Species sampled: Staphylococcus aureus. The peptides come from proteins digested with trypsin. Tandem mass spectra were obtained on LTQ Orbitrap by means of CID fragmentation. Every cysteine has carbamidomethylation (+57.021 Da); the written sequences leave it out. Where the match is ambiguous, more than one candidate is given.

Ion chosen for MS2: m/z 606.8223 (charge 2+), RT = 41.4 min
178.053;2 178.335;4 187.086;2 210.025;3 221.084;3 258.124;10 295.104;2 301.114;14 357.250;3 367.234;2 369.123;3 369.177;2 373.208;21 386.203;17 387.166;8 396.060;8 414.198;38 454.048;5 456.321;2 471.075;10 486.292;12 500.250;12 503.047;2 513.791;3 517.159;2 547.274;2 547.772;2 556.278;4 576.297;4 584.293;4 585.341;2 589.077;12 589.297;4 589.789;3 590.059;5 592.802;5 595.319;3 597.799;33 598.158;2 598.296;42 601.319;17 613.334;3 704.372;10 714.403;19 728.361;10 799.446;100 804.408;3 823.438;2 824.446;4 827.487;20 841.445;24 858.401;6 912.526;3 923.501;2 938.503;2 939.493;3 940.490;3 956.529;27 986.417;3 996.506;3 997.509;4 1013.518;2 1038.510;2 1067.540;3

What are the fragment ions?
* 799.446 = y6+
* 912.526 = y7+
* 513.791 = y8++
* 301.114 = b3+
* 414.198 = b4+
* 923.501 = b8+
* 386.203 = y3-NH3+

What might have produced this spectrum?
  DANIPIWLDR (almost certain, 99%)

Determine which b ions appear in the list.
b3, b4 and b8.

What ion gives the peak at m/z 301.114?
Ion b3+ is the peak at m/z 301.114: the first 3 residues (DAN), charge 1+.